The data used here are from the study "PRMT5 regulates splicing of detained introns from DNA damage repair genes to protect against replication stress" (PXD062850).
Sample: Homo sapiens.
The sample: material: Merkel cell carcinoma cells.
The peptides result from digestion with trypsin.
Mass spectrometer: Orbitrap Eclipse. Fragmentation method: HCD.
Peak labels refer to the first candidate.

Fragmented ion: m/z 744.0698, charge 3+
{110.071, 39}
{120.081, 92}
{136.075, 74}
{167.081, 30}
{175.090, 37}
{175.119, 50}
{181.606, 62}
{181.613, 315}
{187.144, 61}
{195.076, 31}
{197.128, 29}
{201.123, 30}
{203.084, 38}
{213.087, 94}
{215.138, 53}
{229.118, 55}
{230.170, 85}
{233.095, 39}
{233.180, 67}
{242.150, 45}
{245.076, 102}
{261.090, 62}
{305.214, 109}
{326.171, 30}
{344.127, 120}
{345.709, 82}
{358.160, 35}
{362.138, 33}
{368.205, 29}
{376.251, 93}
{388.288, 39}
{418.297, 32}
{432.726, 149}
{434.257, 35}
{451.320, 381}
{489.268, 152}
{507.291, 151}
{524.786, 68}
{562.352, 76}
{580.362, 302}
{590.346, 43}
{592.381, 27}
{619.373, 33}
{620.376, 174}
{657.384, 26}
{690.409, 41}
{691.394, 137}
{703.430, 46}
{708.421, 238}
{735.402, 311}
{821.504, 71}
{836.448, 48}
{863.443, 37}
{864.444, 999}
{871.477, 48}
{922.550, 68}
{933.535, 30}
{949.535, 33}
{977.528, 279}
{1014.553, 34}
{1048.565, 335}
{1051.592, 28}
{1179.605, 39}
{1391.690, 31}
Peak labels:
451.320	y(1) +K[+304.2071]
580.362	y(2) +E
708.421	y(3) +Q
821.504	y(4) +L
922.550	y(5) +T
1051.592	y(6) +E
376.251	b(1) +[+304.2071]-A
507.291	b(2) +M
620.376	b(3) +L
735.402	b(4) +D
864.444	b(5) +E
977.528	b(6) +L
1048.565	b(7) +A
1179.605	b(8) +M
562.352	y(2)-H2O
690.409	y(3)-H2O
691.394	y(3)-NH3
345.709	y(3)-H2O²⁺
1391.690	b(10)-H2O
592.381	a(3)
836.448	a(5)
949.535	a(6)
175.090	internal-AM-CO
187.144	internal-TL-CO
197.128	internal-TL-H2O
201.123	internal-LD-CO
203.084	internal-AM
215.138	internal-TL
229.118	internal-LD
233.095	internal-ME-CO
242.150	internal-LQ
245.076	internal-DE
261.090	internal-ME
344.127	internal-MET-H2O
358.160	internal-LDE
362.138	internal-MET
305.214	tag ion
Ranked matches: {"[+304.2071]-AMLDELAMETLQEK[+304.2071]": "very high"}
Mods: a TMTpro tag on the N-terminus and a TMTpro tag on K14; Molecular formula: C84[13C]14H166N18[15N]4O31S2; Monoisotopic mass: 2229.1882 Da; Mass error: -0.3 ppm; Explained intensity: 73%; Observed mass: 2229.188 Da; Residues whose order the peaks leave open: none